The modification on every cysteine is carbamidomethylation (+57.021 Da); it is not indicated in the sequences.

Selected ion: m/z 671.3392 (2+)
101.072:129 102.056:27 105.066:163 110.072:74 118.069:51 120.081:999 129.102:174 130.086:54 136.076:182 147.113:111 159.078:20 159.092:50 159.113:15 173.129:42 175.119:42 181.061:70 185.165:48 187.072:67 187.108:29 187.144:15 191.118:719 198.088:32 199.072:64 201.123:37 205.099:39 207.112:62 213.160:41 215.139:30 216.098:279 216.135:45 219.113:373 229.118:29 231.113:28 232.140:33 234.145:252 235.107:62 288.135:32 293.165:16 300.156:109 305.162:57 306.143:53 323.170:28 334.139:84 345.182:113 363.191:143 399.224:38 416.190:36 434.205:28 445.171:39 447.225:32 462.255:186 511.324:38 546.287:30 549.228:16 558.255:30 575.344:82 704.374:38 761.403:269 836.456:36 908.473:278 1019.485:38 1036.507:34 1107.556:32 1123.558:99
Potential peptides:
1. AFSQFGEIVESK: 0.99
Formula: C61H92N14O20
Calculated mass: 1340.6612 Da
Explained intensity: 80%
Bond coverage: 10 of 11
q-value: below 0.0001
From protein: RRM domain-containing protein (LOC100777821, A0A0R4J3E9)
Residues: 27-38
Measured neutral mass: 1340.664 Da
Order not shown by the fragments: A1-F2
Explained peaks:
  147.113 y1
  234.145 y2
  363.191 y3
  462.255 y4
  575.344 y5
  704.374 y6
  761.403 y7
  908.473 y8
  1123.558 y10
  219.113 b2
  306.143 b3
  434.205 b4
  129.102 y1-H2O
  130.086 y1-NH3
  216.135 y2-H2O
  345.182 y3-H2O
  288.135 b3-H2O
  416.190 b4-H2O
  191.118 a2
  159.078 internal GE-CO
  185.165 internal IV-CO
  187.072 internal GE
  198.088 internal SQ-H2O
  201.123 internal VE-CO
  205.099 internal FG
  207.112 internal FS-CO
  213.160 internal IV
  216.098 internal SQ
  229.118 internal VE
  235.107 internal FS
  300.156 internal GEI
  334.139 internal FGE
  399.224 internal GEIV
  447.225 internal FGEI
  101.072 imm. Q
  102.056 imm. E
  120.081 imm. F

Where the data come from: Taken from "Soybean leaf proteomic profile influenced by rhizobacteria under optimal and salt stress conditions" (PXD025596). Species sampled: Glycine max. Experimental condition: material: leaf; setting: growth chamber, vermiculite; time: 28 days after planting. Peptides were generated by digestion with trypsin. Data were collected on Q Exactive HF.